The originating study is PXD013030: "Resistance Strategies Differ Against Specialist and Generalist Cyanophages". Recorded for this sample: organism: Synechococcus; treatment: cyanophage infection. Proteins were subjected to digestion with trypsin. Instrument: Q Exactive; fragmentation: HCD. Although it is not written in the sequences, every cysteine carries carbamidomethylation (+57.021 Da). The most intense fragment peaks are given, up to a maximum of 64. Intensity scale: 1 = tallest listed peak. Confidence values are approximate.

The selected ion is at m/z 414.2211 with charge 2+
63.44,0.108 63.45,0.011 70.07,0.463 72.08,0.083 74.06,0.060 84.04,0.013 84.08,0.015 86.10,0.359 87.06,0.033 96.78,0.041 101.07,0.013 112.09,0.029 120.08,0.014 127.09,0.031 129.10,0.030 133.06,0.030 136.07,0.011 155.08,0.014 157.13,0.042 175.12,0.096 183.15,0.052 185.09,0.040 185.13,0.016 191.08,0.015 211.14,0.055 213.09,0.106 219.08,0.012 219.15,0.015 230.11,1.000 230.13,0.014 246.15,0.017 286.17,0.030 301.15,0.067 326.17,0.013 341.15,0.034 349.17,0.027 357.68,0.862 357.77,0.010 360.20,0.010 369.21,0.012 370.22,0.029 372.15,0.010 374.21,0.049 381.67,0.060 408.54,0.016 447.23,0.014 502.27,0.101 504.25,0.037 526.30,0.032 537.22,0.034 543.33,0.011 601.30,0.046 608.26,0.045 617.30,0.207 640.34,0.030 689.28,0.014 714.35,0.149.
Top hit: LPDQQAR, probability 99%
Mods: none | Elemental formula: C34H58N12O12 | Theoretical neutral mass: 826.4297 Da | Share of listed intensity explained: 56% | Precursor neutral mass: 826.428 Da | Order not fixed by the main ion series: none
Annotation:
63.44,0.108[?] 63.45,0.011[?] 70.07,0.463[Imm-P] 72.08,0.083[?] 74.06,0.060[?] 84.04,0.013[Imm-Q-NH3] 84.08,0.015[?] 86.10,0.359[Imm-L/I] 87.06,0.033[?] 96.78,0.041[?] 101.07,0.013[Imm-Q] 112.09,0.029[Imm-R-NH3] 120.08,0.014[?] 127.09,0.031[?] 129.10,0.030[?] 133.06,0.030[?] 136.07,0.011[?] 155.08,0.014[?] 157.13,0.042[?] 175.12,0.096[y1] 183.15,0.052[a2] 185.09,0.040[internal-PD-CO] 185.13,0.016[?] 191.08,0.015[?] 211.14,0.055[b2] 213.09,0.106[internal-PD] 219.08,0.012[?] 219.15,0.015[?] 230.11,1.000[?] 230.13,0.014[?] 246.15,0.017[y2] 286.17,0.030[?] 301.15,0.067[?] 326.17,0.013[b3] 341.15,0.034[internal-PDQ] 349.17,0.027[y6-NH3^2] 357.68,0.862[y6^2] 357.77,0.010[?] 360.20,0.010[?] 369.21,0.012[?] 370.22,0.029[?] 372.15,0.010[internal-DQQ] 374.21,0.049[y3] 381.67,0.060[?] 408.54,0.016[?] 447.23,0.014[?] 502.27,0.101[y4] 504.25,0.037[?] 526.30,0.032[?] 537.22,0.034[?] 543.33,0.011[?] 601.30,0.046[?] 608.26,0.045[?] 617.30,0.207[y5] 640.34,0.030[?] 689.28,0.014[?] 714.35,0.149[y6].